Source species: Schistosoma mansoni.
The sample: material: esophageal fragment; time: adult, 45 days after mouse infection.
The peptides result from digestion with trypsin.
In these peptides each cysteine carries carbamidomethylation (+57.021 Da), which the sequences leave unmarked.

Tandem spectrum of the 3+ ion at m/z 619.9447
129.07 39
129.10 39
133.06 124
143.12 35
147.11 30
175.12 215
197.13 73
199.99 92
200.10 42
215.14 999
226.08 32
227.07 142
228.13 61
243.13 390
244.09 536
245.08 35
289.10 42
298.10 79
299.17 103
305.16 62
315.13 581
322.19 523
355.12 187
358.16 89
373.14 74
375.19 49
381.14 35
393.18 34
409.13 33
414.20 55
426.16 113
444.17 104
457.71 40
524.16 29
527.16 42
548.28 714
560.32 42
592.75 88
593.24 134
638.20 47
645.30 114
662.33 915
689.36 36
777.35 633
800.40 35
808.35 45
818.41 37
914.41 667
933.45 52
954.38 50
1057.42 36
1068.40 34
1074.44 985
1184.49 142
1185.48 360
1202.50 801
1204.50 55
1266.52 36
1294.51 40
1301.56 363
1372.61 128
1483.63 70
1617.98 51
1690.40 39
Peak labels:
  175.12 y1
  200.10 int(QA)
  215.14 a2
  227.07 int(ED-18)
  228.13 int(VQ)
  243.13 b2
  244.09 int(DQ)
  245.08 int(ED)
  289.10 int(QC)
  299.17 int(QAV)
  305.16 y2-17
  315.13 int(DQA)
  322.19 y2
  355.12 int(EDQ-18)
  358.16 b3
  373.14 int(EDQ)
  414.20 int(DQAV)
  444.17 int(EDQA)
  457.71 y7(2+)
  527.16 int(CHDN)
  548.28 y4
  592.75 y9-18(2+)
  593.24 y9-17(2+)
  645.30 y5-17
  662.33 y5
  777.35 y6
  808.35 y13(2+)
  914.41 y7
  1057.42 y8-17
  1074.44 y8
  1184.49 y9-18
  1185.48 y9-17
  1202.50 y9
  1301.56 y10
  1372.61 y11
  1483.63 y12-17
Match: LEDQAVQCHDNPEFR
Estimated probability: 0.99
Close rivals: none
Matched intensity: 88%
Bond coverage: 12 of 14
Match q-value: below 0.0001